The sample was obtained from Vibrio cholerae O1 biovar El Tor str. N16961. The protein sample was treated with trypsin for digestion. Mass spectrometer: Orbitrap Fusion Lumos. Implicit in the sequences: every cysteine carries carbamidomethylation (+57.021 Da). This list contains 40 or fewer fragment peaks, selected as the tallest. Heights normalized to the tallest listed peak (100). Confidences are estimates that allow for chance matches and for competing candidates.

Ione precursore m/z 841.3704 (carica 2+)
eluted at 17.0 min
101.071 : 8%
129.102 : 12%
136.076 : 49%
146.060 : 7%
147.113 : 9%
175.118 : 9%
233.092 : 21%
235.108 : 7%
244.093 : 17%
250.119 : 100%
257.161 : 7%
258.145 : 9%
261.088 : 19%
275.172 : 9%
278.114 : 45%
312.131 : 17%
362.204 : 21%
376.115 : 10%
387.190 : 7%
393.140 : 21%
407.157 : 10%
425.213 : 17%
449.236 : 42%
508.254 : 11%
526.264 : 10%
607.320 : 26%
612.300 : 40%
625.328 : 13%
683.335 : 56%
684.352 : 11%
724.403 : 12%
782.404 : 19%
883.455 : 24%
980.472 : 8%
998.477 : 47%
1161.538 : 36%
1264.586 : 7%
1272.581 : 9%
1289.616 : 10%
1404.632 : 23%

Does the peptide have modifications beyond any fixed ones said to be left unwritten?
No.

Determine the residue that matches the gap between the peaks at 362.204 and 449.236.
The peaks are 87.032 apart, matching serine (S) with residue mass 87.032.

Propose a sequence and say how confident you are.
NYDQYDTVAYSSQK
Match confidence: 99%

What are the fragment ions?
- 147.113: y1+
- 275.172: y2+
- 362.204: y3+
- 449.236: y4+
- 612.300: y5+
- 683.335: y6+
- 782.404: y7+
- 883.455: y8+
- 998.477: y9+
- 1161.538: y10+
- 1289.616: y11+
- 1404.632: y12+
- 278.114: b2+
- 393.140: b3+
- 129.102: y1-H2O+
- 257.161: y2-H2O+
- 258.145: y2-NH3+
- 980.472: y9-H2O+
- 1272.581: y11-NH3+
- 261.088: b2-NH3+
- 376.115: b3-NH3+
- 250.119: a2+
- 235.108: internal AY
- 244.093: internal DQ
- 387.190: internal DTVA
- 407.157: internal YDQ
- 101.071: imm. Q
- 136.076: imm. Y